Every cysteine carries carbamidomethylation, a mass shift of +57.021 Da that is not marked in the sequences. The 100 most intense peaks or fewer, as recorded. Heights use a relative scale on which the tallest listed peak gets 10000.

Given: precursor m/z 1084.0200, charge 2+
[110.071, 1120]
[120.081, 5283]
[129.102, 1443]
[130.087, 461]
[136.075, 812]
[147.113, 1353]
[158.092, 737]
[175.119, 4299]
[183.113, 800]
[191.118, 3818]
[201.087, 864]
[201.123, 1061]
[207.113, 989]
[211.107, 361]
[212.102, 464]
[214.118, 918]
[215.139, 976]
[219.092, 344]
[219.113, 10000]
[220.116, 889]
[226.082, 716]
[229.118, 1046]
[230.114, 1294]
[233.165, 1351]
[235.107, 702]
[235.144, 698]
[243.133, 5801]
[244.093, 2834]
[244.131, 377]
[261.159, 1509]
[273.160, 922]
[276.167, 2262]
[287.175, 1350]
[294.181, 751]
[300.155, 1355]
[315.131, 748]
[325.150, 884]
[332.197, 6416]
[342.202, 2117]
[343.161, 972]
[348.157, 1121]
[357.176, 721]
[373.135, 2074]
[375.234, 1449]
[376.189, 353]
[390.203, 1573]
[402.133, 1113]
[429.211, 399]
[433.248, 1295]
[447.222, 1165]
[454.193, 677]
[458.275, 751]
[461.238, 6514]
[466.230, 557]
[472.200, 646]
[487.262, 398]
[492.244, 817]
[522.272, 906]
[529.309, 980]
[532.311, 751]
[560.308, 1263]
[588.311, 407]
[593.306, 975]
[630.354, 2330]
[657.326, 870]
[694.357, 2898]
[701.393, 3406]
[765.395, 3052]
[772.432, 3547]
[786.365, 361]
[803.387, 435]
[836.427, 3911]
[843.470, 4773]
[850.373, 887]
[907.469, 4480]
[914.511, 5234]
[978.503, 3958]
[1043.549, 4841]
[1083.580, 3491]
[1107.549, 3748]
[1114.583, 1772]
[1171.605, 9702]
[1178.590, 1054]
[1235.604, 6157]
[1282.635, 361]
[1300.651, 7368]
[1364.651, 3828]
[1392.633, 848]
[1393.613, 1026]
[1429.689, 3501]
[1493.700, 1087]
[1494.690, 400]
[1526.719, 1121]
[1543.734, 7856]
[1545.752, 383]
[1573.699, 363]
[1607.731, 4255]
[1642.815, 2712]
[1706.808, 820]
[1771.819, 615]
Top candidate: AFIEVNEEGAEAAAATAM[+15.9949]VTR, probability 0.99
Mods: oxidation on M18
Molecular formula: C91H147N25O34S
Theoretical neutral mass: 2166.0263 Da
Intensity explained: 84%
Bonds covered: 19 of 20
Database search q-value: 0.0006
Species: Spodoptera frugiperda
Neutral mass: 2166.025 Da
Fragment matches: immonium F (120.081) | y1-NH3 (158.092) | y1 (175.119) | int. VT-H2O (183.113) | a2 (191.118) | int. AE (201.087) | int. VT (201.123) | int. EV-H2O (211.107) | int. VN (214.118) | int. IE-CO (215.139) | b2 (219.113) | b2 13C (220.116) | int. NE-H2O (226.082) | int. EV (229.118) | int. FI-CO (233.165) | int. IE (243.133) | int. NE (244.093) | int. AAT (244.131) | int. FI (261.159) | y2 (276.167) | int. EVN-H2O (325.150) | b3 (332.197) | int. IEV (342.202) | int. EVN (343.161) | int. M[+15.9949]VT (348.157) | int. NEE (373.135) | y3 (375.234) | int. FIE (390.203) | a4 (433.248) | y4-CH4SO (458.275) | b4 (461.238) | int. EVNE (472.200) | y4 (522.272) | y5-CH4SO (529.309) | a5 (532.311) | b5 (560.308) | y5 (593.306) | y6-CH4SO (630.354) | b6-NH3 (657.326) | y6 (694.357) | y7-CH4SO (701.393) | y7 (765.395) | y8-CH4SO (772.432) | b7-NH3 (786.365) | b7 (803.387) | y8 (836.427) | y9-CH4SO (843.470) | y9 (907.469) | y10-CH4SO (914.511) | y10 (978.503) | y11-CH4SO (1043.549) | y11 (1107.549) | y12-CH4SO (1114.583) | y13-CH4SO (1171.605) | y12 (1178.590) | y13 (1235.604) | y14-CH4SO (1300.651) | y14 (1364.651) | y15-CH4SO (1429.689) | y15 (1493.700) | y16-CH4SO (1543.734) | y16 (1607.731) | y17 (1706.808)

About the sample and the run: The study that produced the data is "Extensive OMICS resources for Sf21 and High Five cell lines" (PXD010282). Species listed for the study: Spodoptera frugiperda and Trichoplusia ni. Sample conditions: strain: Sf21; material: cells; extract: tryptic peptides, high pH reversed-phase prefractionated; method: MaxQuant Andromeda peak list, HCD FTMS. Digestion: trypsin. The peak lists were processed by MaxQuant, which moves fragments of known charge to their 1+ m/z.